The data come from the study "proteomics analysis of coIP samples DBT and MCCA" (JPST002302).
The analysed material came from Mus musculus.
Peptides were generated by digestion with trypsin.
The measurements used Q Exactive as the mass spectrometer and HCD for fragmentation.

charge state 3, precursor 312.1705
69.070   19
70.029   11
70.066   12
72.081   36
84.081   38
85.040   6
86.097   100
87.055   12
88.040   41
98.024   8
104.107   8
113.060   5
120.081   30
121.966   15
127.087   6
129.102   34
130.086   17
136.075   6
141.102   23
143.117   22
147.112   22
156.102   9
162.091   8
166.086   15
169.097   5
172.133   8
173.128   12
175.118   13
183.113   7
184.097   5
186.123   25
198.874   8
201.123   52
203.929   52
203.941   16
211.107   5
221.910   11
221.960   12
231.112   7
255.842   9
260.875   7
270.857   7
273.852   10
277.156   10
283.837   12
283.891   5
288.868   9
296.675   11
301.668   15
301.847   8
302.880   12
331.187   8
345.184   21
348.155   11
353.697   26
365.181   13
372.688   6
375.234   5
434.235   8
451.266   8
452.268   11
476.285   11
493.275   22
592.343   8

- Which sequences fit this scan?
  1. DINVKW(+31.99)K (confidence 90%)

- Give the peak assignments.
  {"y1": 147.112, "y2": 365.181, "y3": 493.275, "y4": 592.343, "y4++": 296.675, "y5++": 353.697, "y1-H2O": 129.102, "y1-NH3": 130.086, "y2-NH3": 348.155, "y5-NH3++": 345.184, "b2-H2O": 211.107, "a1": 88.040, "a2": 201.123, "immonium V": 72.081, "immonium K-NH3": 84.081, "immonium L/I": 86.097, "immonium N": 87.055}

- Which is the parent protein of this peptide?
  Immunoglobulin kappa constant (Igkc, P01837), residues 36 to 42 (shared; other genes: 13).

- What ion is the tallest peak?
  That peak, m/z 86.097, is immonium L/I: the immonium ion of leucine or isoleucine.